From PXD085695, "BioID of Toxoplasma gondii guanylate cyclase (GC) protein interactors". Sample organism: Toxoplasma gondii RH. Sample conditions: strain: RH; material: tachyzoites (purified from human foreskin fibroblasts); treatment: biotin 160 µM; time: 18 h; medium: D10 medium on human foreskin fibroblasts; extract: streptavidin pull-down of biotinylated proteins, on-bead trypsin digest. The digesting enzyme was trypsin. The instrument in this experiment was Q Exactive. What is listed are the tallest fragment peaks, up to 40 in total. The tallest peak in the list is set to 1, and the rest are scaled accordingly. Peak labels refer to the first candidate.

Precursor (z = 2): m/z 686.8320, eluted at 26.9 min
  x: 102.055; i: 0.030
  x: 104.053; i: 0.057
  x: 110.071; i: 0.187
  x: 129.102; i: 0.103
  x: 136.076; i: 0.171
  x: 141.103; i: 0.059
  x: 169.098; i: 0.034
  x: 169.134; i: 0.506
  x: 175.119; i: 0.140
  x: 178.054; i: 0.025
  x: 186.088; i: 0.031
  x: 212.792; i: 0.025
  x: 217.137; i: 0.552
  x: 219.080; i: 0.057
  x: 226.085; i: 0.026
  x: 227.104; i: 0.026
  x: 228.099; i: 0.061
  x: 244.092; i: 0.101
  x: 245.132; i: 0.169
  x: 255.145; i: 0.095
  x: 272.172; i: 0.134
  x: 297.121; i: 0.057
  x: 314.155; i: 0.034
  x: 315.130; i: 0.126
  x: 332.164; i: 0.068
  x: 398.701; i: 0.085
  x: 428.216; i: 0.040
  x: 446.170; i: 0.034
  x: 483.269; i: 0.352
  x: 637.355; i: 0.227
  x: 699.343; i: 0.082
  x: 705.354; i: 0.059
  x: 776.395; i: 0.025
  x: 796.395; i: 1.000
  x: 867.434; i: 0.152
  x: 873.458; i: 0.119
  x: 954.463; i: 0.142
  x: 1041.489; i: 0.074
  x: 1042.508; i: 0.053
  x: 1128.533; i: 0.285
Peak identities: 102.055 -> imm E, 104.053 -> imm M, 141.103 -> int. AP-CO, 169.098 -> int. AP, 175.119 -> y1, 217.137 -> a2, 219.080 -> int. MS, 227.104 -> int. EP, 245.132 -> b2, 255.145 -> y2-NH3, 272.172 -> y2, 314.155 -> b3-H2O, 332.164 -> b3, 398.701 -> y7²⁺, 483.269 -> y4, 699.343 -> y6, 796.395 -> y7, 867.434 -> y8, 954.463 -> y9, 1041.489 -> y10, 1128.533 -> y11
Proposed peptides:
* IMSSSAPSEPNPR (99%)
Elemental formula: C56H93N17O21S; Theoretical neutral mass: 1371.6453 Da; Share of listed intensity explained: 65%; Cleavages seen: 9 of 12; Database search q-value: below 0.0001; Taxon: Toxoplasma gondii; Measured neutral mass: 1371.649 Da; Order not shown by the fragments: I1-M2, S8-E9, P10-N11